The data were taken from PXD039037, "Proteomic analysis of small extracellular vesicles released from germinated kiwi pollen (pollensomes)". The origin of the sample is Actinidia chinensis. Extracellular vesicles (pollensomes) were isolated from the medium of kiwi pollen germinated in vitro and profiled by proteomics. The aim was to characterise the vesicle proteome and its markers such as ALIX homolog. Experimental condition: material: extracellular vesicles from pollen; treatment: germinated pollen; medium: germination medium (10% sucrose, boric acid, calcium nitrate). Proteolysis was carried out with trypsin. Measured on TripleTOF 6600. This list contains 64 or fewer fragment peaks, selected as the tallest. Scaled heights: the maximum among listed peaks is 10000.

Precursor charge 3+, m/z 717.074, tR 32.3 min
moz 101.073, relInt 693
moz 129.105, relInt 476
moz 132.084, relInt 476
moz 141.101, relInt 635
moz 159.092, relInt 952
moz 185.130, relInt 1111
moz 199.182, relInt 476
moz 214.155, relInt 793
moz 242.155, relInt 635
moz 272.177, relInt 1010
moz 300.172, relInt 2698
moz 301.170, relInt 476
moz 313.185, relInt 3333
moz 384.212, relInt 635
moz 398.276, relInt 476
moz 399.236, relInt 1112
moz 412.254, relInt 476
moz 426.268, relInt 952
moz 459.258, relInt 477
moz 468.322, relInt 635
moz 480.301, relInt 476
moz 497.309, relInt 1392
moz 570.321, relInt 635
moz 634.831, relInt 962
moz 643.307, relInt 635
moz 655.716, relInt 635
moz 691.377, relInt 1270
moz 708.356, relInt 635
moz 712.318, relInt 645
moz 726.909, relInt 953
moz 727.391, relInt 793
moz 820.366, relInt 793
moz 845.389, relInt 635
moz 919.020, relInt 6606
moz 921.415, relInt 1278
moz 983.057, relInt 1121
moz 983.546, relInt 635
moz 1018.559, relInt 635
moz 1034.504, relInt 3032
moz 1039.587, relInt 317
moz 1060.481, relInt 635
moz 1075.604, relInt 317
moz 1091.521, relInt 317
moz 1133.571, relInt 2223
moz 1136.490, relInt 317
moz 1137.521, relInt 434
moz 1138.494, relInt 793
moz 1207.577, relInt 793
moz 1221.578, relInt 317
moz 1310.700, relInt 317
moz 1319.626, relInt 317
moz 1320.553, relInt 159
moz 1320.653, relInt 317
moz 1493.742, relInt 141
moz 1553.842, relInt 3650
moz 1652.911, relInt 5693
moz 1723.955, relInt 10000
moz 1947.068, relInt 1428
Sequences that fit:
#1 LAQIAVTALEQRPIGEGQVR: secure
Chemical formula: C93H161N29O29; Calculated monoisotopic mass: 2148.2015 Da; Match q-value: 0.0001; Order not shown by the fragments: Q11-R20
Peak labels: {"imm Q": 101.073, "b2": 185.130, "b3": 313.185, "a4": 398.276, "internal QIAV": 412.254, "b4": 426.268, "b5": 497.309, "y10++": 570.321, "y11++": 634.831, "y12++": 691.377, "y13++": 726.909, "y17++": 919.020, "y18++": 983.057, "y19++": 1018.559, "y14": 1553.842, "y15": 1652.911, "y16": 1723.955, "y18-H2O": 1947.068}